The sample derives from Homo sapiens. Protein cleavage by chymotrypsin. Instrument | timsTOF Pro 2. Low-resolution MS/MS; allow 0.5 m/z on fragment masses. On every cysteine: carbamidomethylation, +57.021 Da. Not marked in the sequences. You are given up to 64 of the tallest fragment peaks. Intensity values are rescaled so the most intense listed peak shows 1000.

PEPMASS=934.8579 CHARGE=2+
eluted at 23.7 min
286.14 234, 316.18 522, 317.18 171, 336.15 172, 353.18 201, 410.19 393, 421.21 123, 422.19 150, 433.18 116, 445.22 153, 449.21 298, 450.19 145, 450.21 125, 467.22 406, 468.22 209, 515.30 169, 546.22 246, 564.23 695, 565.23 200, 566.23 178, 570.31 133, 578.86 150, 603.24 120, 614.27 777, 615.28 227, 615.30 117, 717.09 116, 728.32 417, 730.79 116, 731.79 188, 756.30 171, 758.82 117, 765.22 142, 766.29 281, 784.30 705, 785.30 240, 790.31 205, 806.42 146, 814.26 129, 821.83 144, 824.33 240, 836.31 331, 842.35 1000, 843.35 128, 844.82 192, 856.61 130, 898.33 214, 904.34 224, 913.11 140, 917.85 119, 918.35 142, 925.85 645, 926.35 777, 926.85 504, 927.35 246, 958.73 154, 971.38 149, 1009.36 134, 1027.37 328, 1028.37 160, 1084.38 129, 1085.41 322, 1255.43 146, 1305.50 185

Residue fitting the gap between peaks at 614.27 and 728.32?
It works out to 114.05, which fits asparagine (N) (residue mass 114.04).

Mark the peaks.
842.35: y9; 614.27: y6; 926.35: parent-H2O²⁺; 784.30: b9; 564.23: b7; 728.32: y7; 467.22: y5; 410.19: y4; 1027.37: b11; 1085.41: y11; 449.21: b6; 766.29: b9-H2O; 546.22: b7-H2O; 785.30: y8; 824.33: y9-H2O; 286.14: b5; 615.28: y6+i; 898.33: b10; 353.18: y3; 565.23: b7+i; 1305.50: y13; 336.15: y3-NH3; 756.30: a9; 1028.37: b11+i; 971.38: y10; 1255.43: b14; 1009.36: b11-H2O; 1084.38: b12; 843.35: y9+i; 421.21: a6; 603.24: b8-H2O

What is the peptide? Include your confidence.
1. GGGGGYDGYNEGGNFGGGNY, probability 99%

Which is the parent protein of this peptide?
Heterogeneous nuclear ribonucleoprotein A3 (HNRNPA3, P51991), residues 304 to 323.

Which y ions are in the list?
y3, y4, y5, y6, y7, y8, y9, y10, y11 and y13.

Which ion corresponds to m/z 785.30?
m/z 785.30: y8, the last 8 residues (GNFGGGNY), charge 1+.